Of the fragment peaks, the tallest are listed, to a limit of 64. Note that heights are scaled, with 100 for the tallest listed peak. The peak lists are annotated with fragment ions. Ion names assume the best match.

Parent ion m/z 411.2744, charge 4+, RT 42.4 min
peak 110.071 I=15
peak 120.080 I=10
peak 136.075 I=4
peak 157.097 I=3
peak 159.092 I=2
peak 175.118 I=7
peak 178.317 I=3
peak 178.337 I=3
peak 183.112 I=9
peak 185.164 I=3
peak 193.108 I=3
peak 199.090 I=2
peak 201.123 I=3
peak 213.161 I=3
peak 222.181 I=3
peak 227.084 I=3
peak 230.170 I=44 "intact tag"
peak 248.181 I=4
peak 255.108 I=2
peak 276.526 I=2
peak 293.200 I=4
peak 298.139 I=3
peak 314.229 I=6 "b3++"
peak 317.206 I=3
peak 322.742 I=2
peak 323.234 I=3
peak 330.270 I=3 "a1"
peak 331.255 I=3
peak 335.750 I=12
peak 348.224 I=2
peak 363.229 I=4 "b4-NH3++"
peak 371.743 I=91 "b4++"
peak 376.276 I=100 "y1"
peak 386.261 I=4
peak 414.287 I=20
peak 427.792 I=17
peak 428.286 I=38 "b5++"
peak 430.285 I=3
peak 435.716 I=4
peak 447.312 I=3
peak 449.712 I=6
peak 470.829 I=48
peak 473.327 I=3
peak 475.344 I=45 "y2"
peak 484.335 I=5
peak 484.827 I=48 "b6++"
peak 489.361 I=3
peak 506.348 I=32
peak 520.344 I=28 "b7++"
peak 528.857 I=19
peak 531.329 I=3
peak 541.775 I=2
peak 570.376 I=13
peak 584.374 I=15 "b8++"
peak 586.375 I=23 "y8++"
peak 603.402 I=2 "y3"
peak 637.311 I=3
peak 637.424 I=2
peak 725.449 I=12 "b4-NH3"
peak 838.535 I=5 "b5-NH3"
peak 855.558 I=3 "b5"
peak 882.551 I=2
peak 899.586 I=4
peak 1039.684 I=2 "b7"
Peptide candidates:
1. [+229.1629]-KIRDILAQVK[+229.1629] - 0.80
2. K[+229.1629]IRDILAQVK[+229.1629] - 0.15
Species: Homo sapiens | Precursor neutral mass: 1641.068 Da

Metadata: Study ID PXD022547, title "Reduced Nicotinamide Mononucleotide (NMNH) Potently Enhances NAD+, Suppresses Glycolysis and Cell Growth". The analysed material came from Homo sapiens. The sample: material: cultured cells. Peptides were generated by digestion with trypsin. Precursors were fragmented using HCD; instrument: Orbitrap Fusion Lumos.